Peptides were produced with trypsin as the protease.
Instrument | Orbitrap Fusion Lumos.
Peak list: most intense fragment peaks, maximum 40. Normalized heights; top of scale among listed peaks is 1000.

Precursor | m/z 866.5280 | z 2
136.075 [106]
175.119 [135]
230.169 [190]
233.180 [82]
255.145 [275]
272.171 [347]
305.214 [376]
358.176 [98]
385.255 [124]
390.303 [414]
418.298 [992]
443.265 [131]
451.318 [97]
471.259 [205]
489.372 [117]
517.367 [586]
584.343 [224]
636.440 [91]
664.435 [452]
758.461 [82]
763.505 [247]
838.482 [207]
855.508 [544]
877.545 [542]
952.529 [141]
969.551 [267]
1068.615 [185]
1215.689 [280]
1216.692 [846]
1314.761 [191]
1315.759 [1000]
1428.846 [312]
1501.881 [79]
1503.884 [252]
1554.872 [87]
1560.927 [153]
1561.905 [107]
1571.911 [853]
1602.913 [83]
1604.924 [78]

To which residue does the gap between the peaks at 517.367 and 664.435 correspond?
The spacing of 147.068 matches phenylalanine (F), whose residue mass is 147.068.

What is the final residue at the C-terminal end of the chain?
It is arginine (R).

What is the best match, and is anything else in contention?
1. (+304.21)-LVFVNPPYLLPR, 0.99

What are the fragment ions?
175.119 y1, 272.171 y2, 385.255 y3, 758.461 y6, 855.508 y7, 969.551 y8, 1068.615 y9, 1215.689 y10, 1314.761 y11, 418.298 b1, 517.367 b2, 664.435 b3, 763.505 b4, 877.545 b5, 255.145 y2-NH3, 838.482 y7-NH3, 952.529 y8-NH3, 390.303 a1, 489.372 a2, 636.440 a3, 358.176 int PPY, 471.259 int PPYL, 584.343 int PPYLL, 136.075 immonium Y, 305.214 whole tag

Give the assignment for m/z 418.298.
It is b1 at m/z 418.298: the first residue (L), charge 1+.

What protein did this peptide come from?
Cullin-associated NEDD8-dissociated protein 2 (Cand2, Q6ZQ73), residues 962 to 973.

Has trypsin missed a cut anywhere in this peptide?
Missed cleavages: none.

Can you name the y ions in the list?
y1, y2, y3, y6, y7, y8, y9, y10 and y11.